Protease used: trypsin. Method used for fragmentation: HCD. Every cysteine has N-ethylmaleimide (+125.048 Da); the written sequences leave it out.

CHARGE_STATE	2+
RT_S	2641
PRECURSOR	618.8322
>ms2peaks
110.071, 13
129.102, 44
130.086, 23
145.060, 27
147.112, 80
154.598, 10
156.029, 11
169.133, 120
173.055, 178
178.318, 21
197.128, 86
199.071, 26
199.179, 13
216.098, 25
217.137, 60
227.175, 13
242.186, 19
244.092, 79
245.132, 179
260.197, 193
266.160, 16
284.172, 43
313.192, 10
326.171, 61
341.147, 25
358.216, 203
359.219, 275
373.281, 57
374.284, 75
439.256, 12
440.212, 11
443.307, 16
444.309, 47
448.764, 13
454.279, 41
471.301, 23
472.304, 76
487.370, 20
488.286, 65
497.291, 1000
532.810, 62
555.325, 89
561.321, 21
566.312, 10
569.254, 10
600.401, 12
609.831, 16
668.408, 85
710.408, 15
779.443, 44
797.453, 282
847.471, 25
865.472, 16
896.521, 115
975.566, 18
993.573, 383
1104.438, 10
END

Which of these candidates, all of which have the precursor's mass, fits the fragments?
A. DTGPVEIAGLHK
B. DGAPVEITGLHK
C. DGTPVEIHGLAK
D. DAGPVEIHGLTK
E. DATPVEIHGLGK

(B)

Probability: 0.99
Ions assigned: y9(2+) 497.291 | y9 993.573 | y7 797.453 | b2 173.055 | internal-PV-CO 169.133 | y8 896.521 | y5 555.325 | internal-PV 197.128 | y6 668.408 | y1 147.112 | b3 244.092 | y9-H2O(2+) 488.286 | y10(2+) 532.810 | internal-PVE 326.171 | y1-H2O 129.102 | y7-H2O 779.443 | y2 284.172 | y4 454.279 | a2 145.060 | b4 341.147 | a3 216.098 | y1-NH3 130.086 | y11(2+) 561.321 | y9-H2O 975.566 | parent-H2O(2+) 609.831 | y2-H2O 266.160 | y8(2+) 448.764 | imm H 110.071 | internal-PVEI 439.256 | b5 440.212 | b6 569.254